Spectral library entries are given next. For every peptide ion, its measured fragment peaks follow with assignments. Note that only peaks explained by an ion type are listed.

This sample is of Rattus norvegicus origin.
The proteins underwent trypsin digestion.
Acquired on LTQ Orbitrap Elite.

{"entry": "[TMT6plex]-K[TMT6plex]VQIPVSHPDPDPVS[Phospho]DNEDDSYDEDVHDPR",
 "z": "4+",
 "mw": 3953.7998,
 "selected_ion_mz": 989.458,
 "mzs": [110.071, 136.076, 169.133, 175.119, 185.092, 197.104, 197.128, 213.087, 225.098, 230.170, 253.093, 254.162, 255.145, 272.172, 284.160, 328.114, 343.752, 350.146, 352.162, 387.200, 407.781, 421.220, 425.167, 437.179, 464.323, 467.190, 512.852, 520.648, 524.258, 562.384, 587.428, 591.342, 596.894, 605.900, 623.326, 633.299, 665.425, 674.430, 686.497, 738.355, 780.469, 814.555, 867.397, 886.510, 899.648, 927.639, 982.424, 1043.417, 1076.593, 1123.763, 1145.488, 1192.790, 1210.794, 1232.519, 1347.543, 1347.849, 1462.574, 1559.938, 1772.020],
 "intensities": [13, 4, 1, 8, 2, 1, 1, 6, 1, 5, 4, 2, 3, 100, 1, 1, 1, 1, 3, 1, 7, 1, 5, 1, 8, 1, 2, 8, 3, 6, 2, 7, 4, 13, 5, 1, 4, 10, 1, 2, 16, 4, 3, 15, 2, 9, 4, 3, 1, 3, 2, 1, 5, 3, 1, 3, 2, 2, 1],
 "label": ["immonium H", "immonium Y", "internal PV-28", "y1", "internal PD-28", "internal SH-28", "internal PV", "internal PD", "internal SH", "intact tag", "internal HD", "y2-18", "y2-17", "y2", "internal PVS", "internal DPD", "b2^2", "internal HPD", "internal DVH", "y3", "b3^2", "internal PVSH", "internal PDPD", "internal SHPD", "b4^2", "internal DVHD", "b5^2", "b10^3", "y4", "b6^2", "b1", "b12^3", "b7-18^2", "b7^2", "y5", "internal PVSHPD", "b8-18^2", "b8^2", "b2", "y6", "b10^2", "b3", "y7", "b12^2", "a4", "b4", "y8", "y18-98^2", "b16-98^2", "b6", "y9", "b7-18", "b7", "y10", "y11", "b8", "y12", "b10", "b12"]}
Estimated confidence: 99%

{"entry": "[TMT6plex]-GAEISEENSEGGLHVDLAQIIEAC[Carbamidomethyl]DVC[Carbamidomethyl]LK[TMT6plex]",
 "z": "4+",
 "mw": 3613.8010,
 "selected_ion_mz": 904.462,
 "mzs": [101.072, 102.056, 110.072, 133.043, 199.181, 200.104, 215.140, 227.176, 230.170, 232.076, 243.134, 244.094, 260.108, 276.065, 314.173, 325.199, 347.102, 352.163, 356.220, 375.134, 376.276, 487.271, 489.360, 512.264, 600.356, 649.391, 669.380, 687.387, 748.460, 811.880, 816.431, 820.394, 863.488, 869.927, 918.442, 918.925, 927.440, 945.471, 983.983, 988.520, 1005.504, 1010.494, 1019.501, 1023.516, 1059.518, 1074.535, 1083.530, 1094.556, 1131.562, 1140.073, 1146.547, 1196.610, 1205.598, 1223.598, 1261.134, 1261.640, 1275.594, 1336.680, 1389.631, 1434.183, 1502.722],
 "intensities": [12, 9, 20, 17, 7, 5, 4, 4, 23, 4, 12, 4, 4, 18, 5, 6, 11, 5, 3, 7, 81, 12, 47, 3, 18, 87, 4, 10, 34, 4, 12, 29, 33, 23, 5, 6, 59, 10, 39, 8, 5, 6, 80, 25, 4, 8, 100, 22, 5, 33, 4, 6, 5, 16, 3, 7, 7, 5, 7, 4, 19],
 "label": ["immonium Q", "immonium E", "immonium H", "immonium C(cam)", "internal II-28", "internal AQ", "internal EI-28", "internal II", "intact tag", "internal AC[Carbamidomethyl]", "internal EI", "internal EN", "internal VC[Carbamidomethyl]", "internal C[Carbamidomethyl]D", "internal AEI", "y3^2", "internal AC[Carbamidomethyl]D", "internal HVD", "internal IIE", "internal C[Carbamidomethyl]DV", "y1", "b3", "y2", "y6^2", "b4", "y3", "b5-18", "b5", "y4", "b14-17^2", "b6", "b14^2", "y5", "b15^2", "b16-18^2", "b16-17^2", "b16^2", "b7", "b17^2", "y15^2", "y6-18", "b18-18^2", "b18^2", "y6", "b8", "b19-18^2", "b19^2", "y7", "b20-17^2", "b20^2", "b9", "b21^2", "y8-18", "y8", "b22^2", "b22^2 iso1", "b10", "y9", "b12", "b25^2", "b13"]}
Estimated confidence: 99%

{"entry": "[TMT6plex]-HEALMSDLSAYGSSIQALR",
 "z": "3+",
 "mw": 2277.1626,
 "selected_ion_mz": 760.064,
 "mzs": [101.071, 102.055, 104.053, 110.071, 136.076, 158.093, 159.076, 173.129, 175.119, 183.113, 201.123, 203.067, 207.113, 221.093, 230.170, 235.108, 242.150, 271.176, 284.158, 288.203, 298.140, 316.096, 316.151, 329.181, 334.107, 339.234, 340.700, 359.240, 367.229, 406.221, 440.731, 447.191, 449.737, 470.273, 487.299, 496.273, 498.245, 507.250, 567.309, 598.303, 600.384, 607.313, 633.823, 652.401, 680.394, 687.417, 774.448, 811.434, 813.457, 831.469, 898.469, 976.521, 994.533, 1013.493, 1065.570, 1126.577, 1134.596, 1152.603, 1195.603, 1265.688],
 "intensities": [6, 9, 28, 20, 66, 6, 5, 4, 40, 8, 8, 5, 9, 5, 42, 4, 4, 5, 41, 7, 9, 4, 6, 3, 10, 4, 46, 9, 16, 13, 12, 4, 10, 6, 15, 21, 22, 76, 65, 24, 13, 5, 4, 7, 89, 21, 22, 30, 6, 100, 8, 5, 58, 60, 31, 4, 3, 35, 7, 6],
 "label": ["immonium Q", "immonium E", "immonium M", "immonium H", "immonium Y", "y1-17", "internal SA", "internal LS-28", "y1", "internal LS-18", "internal LS", "internal SD", "internal AY-28", "internal YG", "intact tag", "internal AY", "internal IQ", "y2-17", "b3^2", "y2", "internal SDL-18", "internal MSD-18", "internal SDL", "internal SIQ", "internal MSD", "a1", "b4^2", "y3", "b1", "b5^2", "b6-18^2", "internal LMSD", "b6^2", "y4-17", "y4", "b2", "b7-18^2", "b7^2", "b3", "b9-18^2", "y5", "b9^2", "b10-18^2", "a4", "b4", "y6", "y7", "b5", "y8-18", "y8", "b6", "y9-18", "y9", "b7", "y10", "b8", "y11-18", "y11", "b9-18", "y12"]}
Estimated confidence: 99%

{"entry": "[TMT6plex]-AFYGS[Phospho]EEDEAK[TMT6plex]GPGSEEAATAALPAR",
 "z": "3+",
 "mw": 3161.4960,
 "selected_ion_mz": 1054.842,
 "mzs": [136.076, 141.102, 155.082, 169.097, 175.119, 230.170, 273.213, 301.207, 326.182, 343.209, 420.281, 448.276, 456.294, 527.331, 583.344, 598.366, 611.340, 668.360, 699.417, 737.384, 770.451, 834.419, 834.921, 841.491, 862.930, 863.432, 866.421, 877.985, 913.504, 969.016, 970.535, 978.023, 1022.181, 1035.537, 1049.167, 1099.571, 1110.493, 1164.589, 1186.605, 1227.602, 1228.105, 1239.540, 1305.129, 1309.136, 1340.683, 1361.658, 1382.667, 1397.702],
 "intensities": [4, 4, 4, 10, 21, 67, 15, 31, 16, 24, 7, 24, 7, 4, 6, 6, 15, 7, 6, 9, 6, 14, 17, 11, 9, 11, 5, 10, 12, 5, 7, 19, 100, 5, 5, 5, 11, 3, 5, 6, 11, 6, 7, 9, 15, 3, 5, 27],
 "label": ["immonium Y", "internal PA-28", "internal GP", "internal PA", "y1", "intact tag", "a1", "b1", "y3-17", "y3", "a2", "b2", "y4", "y5", "a3", "y6", "b3", "b4", "y7", "b5-98", "y8", "b11-98^2", "b11-98^2 iso1", "y9", "b12-98^2", "b12-98^2 iso1", "b6-98", "y16^2", "y17^2", "y18-18^2", "y10", "y18^2", "parent-98^3", "y19^2", "parent-17^3", "y11", "b8-98", "y21^2", "y12", "y23-98^2", "y23-98^2 iso1", "b9-98", "b22-98^2", "y24-98^2", "y14", "b23-98^2", "y25-98^2", "y15"]}
Estimated confidence: 99%